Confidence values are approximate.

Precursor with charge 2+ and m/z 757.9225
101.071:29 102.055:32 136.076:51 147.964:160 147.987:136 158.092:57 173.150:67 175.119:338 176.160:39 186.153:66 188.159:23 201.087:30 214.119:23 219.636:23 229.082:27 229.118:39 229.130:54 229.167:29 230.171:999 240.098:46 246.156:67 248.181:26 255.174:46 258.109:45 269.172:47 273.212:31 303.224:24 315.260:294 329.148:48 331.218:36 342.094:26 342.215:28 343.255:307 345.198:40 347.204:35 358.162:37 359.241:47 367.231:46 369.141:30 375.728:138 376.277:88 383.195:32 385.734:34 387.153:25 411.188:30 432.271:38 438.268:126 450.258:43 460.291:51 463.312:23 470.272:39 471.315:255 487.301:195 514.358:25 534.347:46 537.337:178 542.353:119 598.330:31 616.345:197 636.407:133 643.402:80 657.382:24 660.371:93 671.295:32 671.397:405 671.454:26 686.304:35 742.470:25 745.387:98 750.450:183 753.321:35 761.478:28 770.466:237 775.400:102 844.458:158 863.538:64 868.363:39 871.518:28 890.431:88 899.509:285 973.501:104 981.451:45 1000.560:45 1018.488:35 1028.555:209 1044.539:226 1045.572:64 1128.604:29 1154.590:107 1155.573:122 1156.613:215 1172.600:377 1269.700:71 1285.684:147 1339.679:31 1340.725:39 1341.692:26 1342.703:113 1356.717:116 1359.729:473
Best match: [TMT6plex]-IQAEVEEQLAR 0.99
Calculated monoisotopic mass: 1513.8303 Da
Error: +0.1 ppm
Share of listed intensity explained: 62%
Protein's organism: Canis lupus
Observed mass: 1513.830 Da
Residues whose order the peaks leave open: none
Peaks accounted for: 230.171 [intact tag]; 671.397 [b4]; 1172.600 [y10]; 175.119 [y1]; 343.255 [b1]; 315.260 [a1]; 899.509 [b6]; 471.315 [b2]; 770.466 [b5]; 1044.539 [y9]; 1156.613 [b8]; 1028.555 [b7]; 616.345 [y5]; 487.301 [y4]; 844.458 [y7]; 1155.573 [y10-NH3]; 542.353 [b3]; 1154.590 [y10-H2O]; 973.501 [y8]; 745.387 [y6]; 643.402 [a4]; 1269.700 [b9]; 246.156 [y2]; 158.092 [y1-NH3]; 229.130 [y2-NH3]; 329.148 [internal-QAE]; 359.241 [y3]; 240.098 [internal-EQ-H2O]; 258.109 [internal-EQ]; 1000.560 [a7]; 1340.725 [b10]; 229.118 [internal-EV]; 470.272 [y4-NH3]; 358.162 [internal-EVE]; 102.055 [imm. E]; 598.330 [y5-H2O]; 369.141 [internal-EEQ-H2O]; 201.087 [internal-AE]; 101.071 [imm. Q]; 342.215 [y3-NH3]; 871.518 [a6]; 514.358 [a3]; 742.470 [a5]; 387.153 [internal-EEQ]

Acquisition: The material is from Canis lupus familiaris. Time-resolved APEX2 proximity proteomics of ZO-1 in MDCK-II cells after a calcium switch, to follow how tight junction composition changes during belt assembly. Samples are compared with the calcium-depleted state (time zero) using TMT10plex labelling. APEX2 biotin-phenol labelling, SP3 digestion with trypsin, TMT10plex labelling, high-pH fractionation into 6 fractions, nanoLC on Orbitrap Fusion Lumos, data-dependent acquisition. Sample conditions: strain: MDCK-II. Enzyme: trypsin. Measurements were performed with Orbitrap Fusion Lumos as the instrument.